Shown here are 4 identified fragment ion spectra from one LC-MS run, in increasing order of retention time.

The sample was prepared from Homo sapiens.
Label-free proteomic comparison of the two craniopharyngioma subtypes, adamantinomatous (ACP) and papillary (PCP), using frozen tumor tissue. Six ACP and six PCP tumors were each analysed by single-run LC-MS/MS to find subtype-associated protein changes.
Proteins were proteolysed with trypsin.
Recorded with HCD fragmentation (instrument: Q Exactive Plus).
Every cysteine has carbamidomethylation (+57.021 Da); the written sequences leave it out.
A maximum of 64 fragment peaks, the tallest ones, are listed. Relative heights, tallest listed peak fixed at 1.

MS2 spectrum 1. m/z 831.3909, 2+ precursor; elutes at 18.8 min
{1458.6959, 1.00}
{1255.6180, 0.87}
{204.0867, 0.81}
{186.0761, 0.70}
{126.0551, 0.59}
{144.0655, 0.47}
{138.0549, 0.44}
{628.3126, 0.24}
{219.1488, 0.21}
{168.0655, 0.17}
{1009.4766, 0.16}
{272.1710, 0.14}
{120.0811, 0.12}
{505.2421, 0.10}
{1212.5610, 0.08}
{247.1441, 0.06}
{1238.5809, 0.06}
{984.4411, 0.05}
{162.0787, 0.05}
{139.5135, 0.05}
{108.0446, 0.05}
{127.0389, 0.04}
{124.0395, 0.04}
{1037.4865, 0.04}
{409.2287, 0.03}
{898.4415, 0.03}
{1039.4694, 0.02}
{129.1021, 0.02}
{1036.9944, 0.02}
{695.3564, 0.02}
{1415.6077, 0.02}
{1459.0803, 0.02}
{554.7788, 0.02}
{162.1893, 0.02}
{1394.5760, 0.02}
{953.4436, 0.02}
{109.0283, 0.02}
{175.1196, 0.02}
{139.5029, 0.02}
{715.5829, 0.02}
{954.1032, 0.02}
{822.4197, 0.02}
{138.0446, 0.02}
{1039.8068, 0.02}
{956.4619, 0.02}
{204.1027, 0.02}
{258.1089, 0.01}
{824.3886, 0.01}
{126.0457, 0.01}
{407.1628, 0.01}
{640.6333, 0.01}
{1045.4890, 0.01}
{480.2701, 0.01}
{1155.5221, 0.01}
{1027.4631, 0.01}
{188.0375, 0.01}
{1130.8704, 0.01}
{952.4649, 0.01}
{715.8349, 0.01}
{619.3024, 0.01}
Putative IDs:
- FVGGAENT[Glycan:O-HexNAc2]AHPR, probability 90%
PTMs: O-linked sugar of composition HexNAc2 on T8
Mass error: -1.2 ppm
Explained intensity: 80%
Backbone bonds with an ion: 9 of 11
Peaks accounted for: {"1458.6959": "Y1", "1255.6180": "Y0", "204.0867": "HexNAc oxonium", "186.0761": "HexNAc-H2O oxonium", "144.0655": "HexNAc fragment oxonium", "138.0549": "HexNAc fragment oxonium", "628.3126": "Y0++", "219.1488": "a2", "168.0655": "HexNAc-2H2O oxonium", "1009.4766": "y10", "272.1710": "y2", "120.0811": "immonium F", "505.2421": "y10++", "247.1441": "b2", "984.4411": "b10", "409.2287": "y3", "695.3564": "y6", "554.7788": "y11++", "175.1196": "y1", "956.4619": "a10", "258.1089": "GAE internal", "824.3886": "y7", "480.2701": "y4", "952.4649": "y9"}

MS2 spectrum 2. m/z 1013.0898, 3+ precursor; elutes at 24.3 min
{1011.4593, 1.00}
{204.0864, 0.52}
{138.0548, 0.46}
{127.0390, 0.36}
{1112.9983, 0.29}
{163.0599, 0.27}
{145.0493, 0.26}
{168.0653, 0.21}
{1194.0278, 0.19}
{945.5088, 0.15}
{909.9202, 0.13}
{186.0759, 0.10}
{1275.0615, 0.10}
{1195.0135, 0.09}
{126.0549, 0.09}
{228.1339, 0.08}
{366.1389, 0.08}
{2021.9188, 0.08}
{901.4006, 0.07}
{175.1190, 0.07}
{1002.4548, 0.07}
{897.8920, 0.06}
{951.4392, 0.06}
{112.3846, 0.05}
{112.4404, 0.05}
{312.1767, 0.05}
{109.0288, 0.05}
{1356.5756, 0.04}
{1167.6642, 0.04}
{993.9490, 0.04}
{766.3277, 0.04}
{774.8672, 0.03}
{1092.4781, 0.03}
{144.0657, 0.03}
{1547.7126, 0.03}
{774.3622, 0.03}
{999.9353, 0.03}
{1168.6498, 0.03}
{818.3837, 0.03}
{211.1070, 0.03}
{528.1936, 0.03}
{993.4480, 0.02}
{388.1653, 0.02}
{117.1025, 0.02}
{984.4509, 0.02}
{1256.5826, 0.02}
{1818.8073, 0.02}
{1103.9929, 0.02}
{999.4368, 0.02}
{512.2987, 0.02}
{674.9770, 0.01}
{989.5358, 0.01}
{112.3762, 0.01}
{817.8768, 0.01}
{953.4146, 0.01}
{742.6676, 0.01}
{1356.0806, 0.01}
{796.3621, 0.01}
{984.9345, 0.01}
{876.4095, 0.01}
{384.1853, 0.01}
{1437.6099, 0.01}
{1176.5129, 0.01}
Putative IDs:
- VQCSPGHYYN[Glycan:HexNAc2Hex5]TSIHR isolated at M+2, probability 90%
PTMs: an N-glycan of composition HexNAc2Hex5 on N10
Explained intensity: 63%
Backbone bonds with an ion: 7 of 14
Peaks accounted for: {"1011.4593": "Y1++", "204.0864": "HexNAc oxonium", "138.0548": "HexNAc fragment oxonium", "1112.9983": "Y2++", "168.0653": "HexNAc-2H2O oxonium", "1194.0278": "Y3++", "909.9202": "Y0++", "186.0759": "HexNAc-H2O oxonium", "1275.0615": "Y4++", "228.1339": "b2", "366.1389": "HexHexNAc oxonium", "2021.9188": "Y1", "175.1190": "y1", "312.1767": "y2", "1356.5756": "Y5++ isotope", "766.3277": "b7", "1092.4781": "b9", "144.0657": "HexNAc fragment oxonium", "211.1070": "b2-NH3", "528.1936": "Hex2HexNAc oxonium", "388.1653": "b3", "1818.8073": "Y0", "512.2987": "y4", "1356.0806": "Y5++", "796.3621": "y13++"}

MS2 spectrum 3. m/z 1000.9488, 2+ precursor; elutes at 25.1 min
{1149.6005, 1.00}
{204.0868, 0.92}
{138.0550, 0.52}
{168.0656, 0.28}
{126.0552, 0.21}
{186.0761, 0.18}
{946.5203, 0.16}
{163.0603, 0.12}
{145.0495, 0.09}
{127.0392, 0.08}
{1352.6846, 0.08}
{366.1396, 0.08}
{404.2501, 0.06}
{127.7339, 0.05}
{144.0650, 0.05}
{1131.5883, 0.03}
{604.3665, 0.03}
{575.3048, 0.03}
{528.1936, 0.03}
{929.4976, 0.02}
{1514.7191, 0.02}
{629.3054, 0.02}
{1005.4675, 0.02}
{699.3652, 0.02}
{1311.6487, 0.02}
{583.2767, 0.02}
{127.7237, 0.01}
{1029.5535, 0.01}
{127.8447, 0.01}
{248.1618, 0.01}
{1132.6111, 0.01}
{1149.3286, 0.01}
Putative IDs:
- LN[Glycan:HexNAc2Hex4]DTVGVTK, probability 90%
PTMs: an N-glycan of composition HexNAc2Hex4 on N2
Mass error: -0.1 ppm
Explained intensity: 83%
Backbone bonds with an ion: 3 of 8
Peaks accounted for: {"1149.6005": "Y1", "204.0868": "HexNAc oxonium", "138.0550": "HexNAc fragment oxonium", "168.0656": "HexNAc-2H2O oxonium", "186.0761": "HexNAc-H2O oxonium", "946.5203": "Y0", "1352.6846": "Y2", "366.1396": "HexHexNAc oxonium", "404.2501": "y4", "144.0650": "HexNAc fragment oxonium", "604.3665": "y6", "575.3048": "Y1++", "528.1936": "Hex2HexNAc oxonium", "1514.7191": "Y3", "699.3652": "b7", "583.2767": "b6-NH3", "248.1618": "y2"}

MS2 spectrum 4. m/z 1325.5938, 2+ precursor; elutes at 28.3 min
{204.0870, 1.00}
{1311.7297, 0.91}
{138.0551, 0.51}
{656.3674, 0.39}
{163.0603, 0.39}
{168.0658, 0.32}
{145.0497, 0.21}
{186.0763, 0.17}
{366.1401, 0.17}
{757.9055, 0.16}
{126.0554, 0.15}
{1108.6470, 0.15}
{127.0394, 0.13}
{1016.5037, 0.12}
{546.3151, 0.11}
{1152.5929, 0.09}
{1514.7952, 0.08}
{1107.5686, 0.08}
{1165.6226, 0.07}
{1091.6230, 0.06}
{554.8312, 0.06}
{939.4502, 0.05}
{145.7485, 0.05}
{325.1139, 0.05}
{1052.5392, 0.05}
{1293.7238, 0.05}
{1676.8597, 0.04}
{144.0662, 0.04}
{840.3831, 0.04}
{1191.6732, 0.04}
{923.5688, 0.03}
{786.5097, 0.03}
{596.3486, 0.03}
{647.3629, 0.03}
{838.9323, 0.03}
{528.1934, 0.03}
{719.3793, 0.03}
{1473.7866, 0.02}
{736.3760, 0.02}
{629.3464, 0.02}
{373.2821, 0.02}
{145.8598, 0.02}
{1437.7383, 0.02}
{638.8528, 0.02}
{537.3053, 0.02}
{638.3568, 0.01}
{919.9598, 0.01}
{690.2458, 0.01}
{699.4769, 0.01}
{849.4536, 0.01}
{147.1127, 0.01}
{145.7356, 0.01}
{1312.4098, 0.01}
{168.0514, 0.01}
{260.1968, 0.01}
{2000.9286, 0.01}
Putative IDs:
- AN[Glycan:HexNAc2Hex7]HSGAVVLLK isolated at M+1, probability 90%
PTMs: an N-glycan of composition HexNAc2Hex7 on N2
Explained intensity: 68%
Backbone bonds with an ion: 6 of 10
Peaks accounted for: {"204.0870": "HexNAc oxonium", "1311.7297": "Y1", "138.0551": "HexNAc fragment oxonium", "656.3674": "Y1++", "168.0658": "HexNAc-2H2O oxonium", "186.0763": "HexNAc-H2O oxonium", "366.1401": "HexHexNAc oxonium", "757.9055": "Y2++", "1108.6470": "Y0", "1514.7952": "Y2", "554.8312": "Y0++", "1676.8597": "Y3", "144.0662": "HexNAc fragment oxonium", "923.5688": "y9", "786.5097": "y8", "838.9323": "Y3++", "528.1934": "Hex2HexNAc oxonium", "736.3760": "b8", "373.2821": "y3", "919.9598": "Y4++", "699.4769": "y7", "849.4536": "b9", "147.1127": "y1", "260.1968": "y2"}